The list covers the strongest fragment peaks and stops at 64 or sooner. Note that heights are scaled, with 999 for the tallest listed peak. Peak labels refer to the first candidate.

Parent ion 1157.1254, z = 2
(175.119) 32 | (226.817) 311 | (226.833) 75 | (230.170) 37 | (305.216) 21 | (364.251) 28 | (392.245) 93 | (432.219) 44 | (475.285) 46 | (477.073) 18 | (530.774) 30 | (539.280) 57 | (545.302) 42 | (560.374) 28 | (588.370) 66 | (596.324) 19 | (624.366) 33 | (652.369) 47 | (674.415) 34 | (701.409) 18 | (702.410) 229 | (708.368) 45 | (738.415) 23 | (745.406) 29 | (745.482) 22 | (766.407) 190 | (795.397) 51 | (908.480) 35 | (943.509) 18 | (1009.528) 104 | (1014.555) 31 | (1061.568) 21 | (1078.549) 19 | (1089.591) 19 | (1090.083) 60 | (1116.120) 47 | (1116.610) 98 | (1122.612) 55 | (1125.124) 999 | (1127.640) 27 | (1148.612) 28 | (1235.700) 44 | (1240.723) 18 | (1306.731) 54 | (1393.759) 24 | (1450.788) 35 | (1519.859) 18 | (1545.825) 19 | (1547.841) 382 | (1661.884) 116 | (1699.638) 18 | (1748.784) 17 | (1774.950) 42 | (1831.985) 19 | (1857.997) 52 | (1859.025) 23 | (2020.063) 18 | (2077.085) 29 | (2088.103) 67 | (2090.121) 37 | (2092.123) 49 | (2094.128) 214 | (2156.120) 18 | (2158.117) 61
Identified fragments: 175.119 is y1, 305.216 is intact tag, 364.251 is a1, 392.245 is b1, 432.219 is y4, 475.285 is b2-CH4SO, 539.280 is b2, 545.302 is y5, 588.370 is b3-CH4SO, 624.366 is a3, 652.369 is b3, 702.410 is b4-CH4SO, 708.368 is y6, 738.415 is a4, 766.407 is b4, 795.397 is y7, 908.480 is y8, 943.509 is b7-CH4SO, 1009.528 is y9, 1014.555 is b8-CH4SO, 1078.549 is b8, 1122.612 is y10, 1125.124 is p-CH4SO++, 1127.640 is b9-CH4SO, 1148.612 is p-NH3++, 1235.700 is y11, 1240.723 is b10-CH4SO, 1306.731 is y12, 1393.759 is y13, 1450.788 is y14, 1547.841 is y15, 1661.884 is y16, 1774.950 is y17, 1857.997 is y18-CH4SO
Candidates, best first:
1. (+304.21)-SM(+15.99)LNPGSALLTLSYLGAER	firm
Chemical formula: C95[13C]7H170N24[15N]2O32S
Calculated mass: 2312.2371 Da
Cleavages seen: 16 of 18
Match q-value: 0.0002
Order taken from the database: G16-E18

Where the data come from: Protein cleavage by trypsin. Acquisition instrument: Orbitrap Fusion Lumos.